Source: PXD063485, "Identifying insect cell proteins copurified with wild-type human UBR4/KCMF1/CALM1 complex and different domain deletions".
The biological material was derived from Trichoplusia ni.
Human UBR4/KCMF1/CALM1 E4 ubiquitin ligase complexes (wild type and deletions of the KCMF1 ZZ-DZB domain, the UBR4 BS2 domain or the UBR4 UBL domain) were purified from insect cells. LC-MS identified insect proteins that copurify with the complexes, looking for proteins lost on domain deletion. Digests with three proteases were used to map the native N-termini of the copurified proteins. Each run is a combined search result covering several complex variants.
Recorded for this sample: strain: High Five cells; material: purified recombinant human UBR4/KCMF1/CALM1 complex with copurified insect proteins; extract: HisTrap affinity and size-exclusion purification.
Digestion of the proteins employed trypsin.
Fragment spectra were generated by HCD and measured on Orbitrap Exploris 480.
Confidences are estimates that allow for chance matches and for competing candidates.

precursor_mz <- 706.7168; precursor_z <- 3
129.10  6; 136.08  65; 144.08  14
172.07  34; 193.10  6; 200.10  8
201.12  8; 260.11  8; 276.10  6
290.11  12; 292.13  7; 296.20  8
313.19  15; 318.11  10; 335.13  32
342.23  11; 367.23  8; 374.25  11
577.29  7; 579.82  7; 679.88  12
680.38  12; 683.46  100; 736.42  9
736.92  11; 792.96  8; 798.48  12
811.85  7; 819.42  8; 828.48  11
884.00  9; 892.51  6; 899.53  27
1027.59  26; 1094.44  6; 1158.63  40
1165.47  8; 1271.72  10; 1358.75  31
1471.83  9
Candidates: {"NGYQALISIMQTDPLVRAK": 0.99}
Mods: none
Molecular formula: C93H156N26O28S
Explained intensity: 88%
Source protein: Protein virilizer (LOC113498227, A0A7E5W057)
Residues: 826-844
Observed mass: 2117.129 Da
Residues whose order the peaks leave open: N1-G2, P14-V16, R17-K19
Peak identities: 683.46 [y6], 136.08 [Imm-Y], 1158.63 [y10], 172.07 [b2], 335.13 [b3], 1358.75 [y12], 899.53 [y8], 1027.59 [y9], 313.19 [internal QAL], 144.08 [a2], 798.48 [y7], 680.38 [y12^2+ isotope], 679.88 [y12^2+], 342.23 [y6^2+], 828.48 [y15^2+], 374.25 [y3], 736.92 [y13^2+ isotope], 1271.72 [y11], 318.11 [b3-NH3], 884.00 [y16-NH3^2+], 1471.83 [y13], 736.42 [y13^2+], 200.10 [internal QA], 792.96 [y14^2+], 260.11 [internal MQ], 201.12 [y2-NH3], 292.13 [internal YQ], 579.82 [y10^2+], 892.51 [y16^2+], 129.10 [y1-H2O]